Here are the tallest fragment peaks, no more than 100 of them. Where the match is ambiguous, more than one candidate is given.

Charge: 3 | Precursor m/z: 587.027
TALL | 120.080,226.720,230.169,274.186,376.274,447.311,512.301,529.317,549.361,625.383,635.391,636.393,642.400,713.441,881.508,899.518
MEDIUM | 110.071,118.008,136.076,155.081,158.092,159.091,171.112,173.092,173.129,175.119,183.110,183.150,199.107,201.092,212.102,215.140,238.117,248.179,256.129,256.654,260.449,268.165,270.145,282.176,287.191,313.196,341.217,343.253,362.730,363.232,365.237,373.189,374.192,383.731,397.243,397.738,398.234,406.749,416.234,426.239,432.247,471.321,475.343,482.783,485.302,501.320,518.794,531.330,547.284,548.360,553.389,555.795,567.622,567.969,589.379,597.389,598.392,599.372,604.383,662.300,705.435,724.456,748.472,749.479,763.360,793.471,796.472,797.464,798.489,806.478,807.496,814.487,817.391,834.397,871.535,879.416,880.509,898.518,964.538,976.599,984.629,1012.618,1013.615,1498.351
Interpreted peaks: y1 +K[TMT6plex] at 376.274 | y2 +A at 447.311 | y3 +T at 548.360 | y4 +S at 635.391 | y5 +I at 748.472 | b1 +[TMT6plex]-G at 287.191 | b3 +PQ at 512.301 | b4 +I at 625.383 | b5 +V at 724.456 | b7 +SS at 898.518 | y3-NH3 at 531.330 | b6-H2O at 793.471 | b7-H2O at 880.509 | a4 at 597.389 | internal QIV at 341.217 | whole tag at 230.169
Possible sequences:
1) [TMT6plex]-GPQIVSSIISTAK[TMT6plex] (confidence 0.99)
Chemical formula: C73[13C]8H141N17[15N]2O23 | Theoretical neutral mass: 1758.0657 Da | Share of listed intensity explained: 28% | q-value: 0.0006

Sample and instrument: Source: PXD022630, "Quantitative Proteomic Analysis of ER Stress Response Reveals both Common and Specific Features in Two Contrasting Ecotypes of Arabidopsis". The sample under study is from Arabidopsis thaliana. Conditions of this sample: material: whole seedlings. The proteins had been digested by trypsin. Tandem mass spectra were obtained on Q Exactive by means of HCD fragmentation.